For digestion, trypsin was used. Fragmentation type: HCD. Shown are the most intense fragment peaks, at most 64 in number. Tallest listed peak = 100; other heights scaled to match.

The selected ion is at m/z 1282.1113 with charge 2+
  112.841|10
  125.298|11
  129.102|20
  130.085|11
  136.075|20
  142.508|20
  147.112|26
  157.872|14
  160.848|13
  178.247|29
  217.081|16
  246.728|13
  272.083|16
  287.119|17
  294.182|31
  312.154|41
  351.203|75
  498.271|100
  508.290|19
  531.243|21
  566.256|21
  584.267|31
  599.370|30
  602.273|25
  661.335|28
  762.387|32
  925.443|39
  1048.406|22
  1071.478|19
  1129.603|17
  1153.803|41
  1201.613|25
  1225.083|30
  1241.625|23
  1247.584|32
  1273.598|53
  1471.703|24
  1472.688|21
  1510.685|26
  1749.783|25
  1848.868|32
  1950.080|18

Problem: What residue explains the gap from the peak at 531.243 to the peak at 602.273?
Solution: Observed difference: 71.030. Matching residue: alanine (A). Residue mass: 71.037.

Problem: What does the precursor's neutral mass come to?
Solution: (m/z − 1.00728) × 2 = 2562.208 Da.

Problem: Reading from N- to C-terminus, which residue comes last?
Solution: Lysine, i.e. K.

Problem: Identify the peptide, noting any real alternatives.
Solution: DTLNSAIVYDRDFQYTYFGFK
Probability correct: 0.99

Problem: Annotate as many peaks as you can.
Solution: 129.102: y1-H2O, 130.085: y1-NH3, 136.075: imm. Y, 147.112: y1, 217.081: b2, 294.182: y2, 312.154: b3-H2O, 351.203: y3, 498.271: y4, 531.243: b5, 584.267: b6-H2O, 602.273: b6, 661.335: y5, 762.387: y6, 925.443: y7, 1273.598: prec-NH3++, 1471.703: y11, 1749.783: y13, 1848.868: y14

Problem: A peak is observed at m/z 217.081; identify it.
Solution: You are looking at b2 at m/z 217.081, which corresponds to the first 2 residues (DT), charge 1+.

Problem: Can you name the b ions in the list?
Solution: b2, b5 and b6.

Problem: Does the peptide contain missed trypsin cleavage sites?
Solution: 1 left uncut: after R11.